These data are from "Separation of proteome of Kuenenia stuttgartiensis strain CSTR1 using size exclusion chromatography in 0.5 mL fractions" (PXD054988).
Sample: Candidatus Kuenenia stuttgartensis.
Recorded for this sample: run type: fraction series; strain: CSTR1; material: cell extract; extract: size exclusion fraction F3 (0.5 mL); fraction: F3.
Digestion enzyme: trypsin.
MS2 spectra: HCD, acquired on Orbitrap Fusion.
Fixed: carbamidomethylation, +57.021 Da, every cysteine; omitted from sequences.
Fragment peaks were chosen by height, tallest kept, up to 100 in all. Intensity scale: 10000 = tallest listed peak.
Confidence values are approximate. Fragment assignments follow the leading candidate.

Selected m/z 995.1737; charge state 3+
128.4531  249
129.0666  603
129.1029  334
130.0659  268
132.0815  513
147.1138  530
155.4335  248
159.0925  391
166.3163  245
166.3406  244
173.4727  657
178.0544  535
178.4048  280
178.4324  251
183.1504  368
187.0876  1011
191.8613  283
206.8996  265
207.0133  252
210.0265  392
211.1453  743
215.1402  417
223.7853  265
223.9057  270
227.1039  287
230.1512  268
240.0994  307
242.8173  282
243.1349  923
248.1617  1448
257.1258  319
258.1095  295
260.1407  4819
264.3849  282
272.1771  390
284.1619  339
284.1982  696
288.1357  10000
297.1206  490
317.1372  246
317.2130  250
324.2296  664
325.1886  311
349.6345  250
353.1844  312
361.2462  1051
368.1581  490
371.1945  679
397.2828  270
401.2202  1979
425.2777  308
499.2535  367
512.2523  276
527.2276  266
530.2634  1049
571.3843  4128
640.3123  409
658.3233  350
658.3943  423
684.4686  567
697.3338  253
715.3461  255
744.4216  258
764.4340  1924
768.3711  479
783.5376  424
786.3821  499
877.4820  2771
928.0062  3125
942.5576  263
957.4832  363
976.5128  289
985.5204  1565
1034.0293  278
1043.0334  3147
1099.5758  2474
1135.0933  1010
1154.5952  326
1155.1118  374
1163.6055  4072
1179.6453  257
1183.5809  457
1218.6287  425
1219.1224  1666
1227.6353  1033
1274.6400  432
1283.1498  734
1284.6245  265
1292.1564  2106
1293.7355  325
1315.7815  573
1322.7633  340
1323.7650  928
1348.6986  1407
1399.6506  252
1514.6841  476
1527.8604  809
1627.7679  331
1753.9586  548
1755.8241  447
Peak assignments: 147.1138: y(1), 248.1617: y(2), 361.2462: y(3), 571.3843: y(5), 684.4686: y(6), 783.5376: y(7), 1315.7815: y(11), 658.3943: y(11)^2, 1527.8604: y(13), 764.4340: y(13)^2, 1753.9586: y(15), 877.4820: y(15)^2, 928.0062: y(16)^2, 985.5204: y(17)^2, 1043.0334: y(18)^2, 1099.5758: y(19)^2, 1135.0933: y(20)^2, 1163.6055: y(21)^2, 1227.6353: y(22)^2, 1292.1564: y(23)^2, 1348.6986: y(24)^2, 288.1357: b(2), 401.2202: b(3), 530.2634: b(4), 658.3233: b(5), 715.3461: b(6), 786.3821: b(7), 129.1029: y(1)-18, 230.1512: y(2)-18, 976.5128: y(17)-18^2, 1034.0293: y(18)-18^2, 1154.5952: y(21)-18^2, 1218.6287: y(22)-18^2, 1219.1224: y(22)-17^2, 1283.1498: y(23)-18^2, 512.2523: b(4)-18, 640.3123: b(5)-18, 697.3338: b(6)-18, 768.3711: b(7)-18, 260.1407: a(2), 129.0666: GA internal, 183.1504: LP-28 internal, 211.1453: LP internal, 215.1402: LT internal, 227.1039: PE internal, 240.0994: EQ-18 internal, 243.1349: IE internal, 257.1258: QGA internal, 258.1095: EQ internal, 324.2296: LPL internal, 353.1844: IEQ-18 internal, 371.1945: IEQ internal, 425.2777: PLLT internal, 159.0925: imm W
Proposed peptide: TWIEQGAIDDTPEPDFNRDVLPLLTK
Confidence: very strong
Also possible: n/a
Calculated monoisotopic mass: 2982.4975 Da
Error: +0.6 ppm
Matched intensity: 80%
Cleavages seen: 18 of 25
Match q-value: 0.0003
Source protein: Putative (Diheme) protein (KsCSTR_35950, Q1Q6M1)
Location: 167-192
Organism: Kuenenia stuttgartiensis
Residues the ladder does not order: T1-W2, P12-E13, P14-D15, F16-D19, P22-L23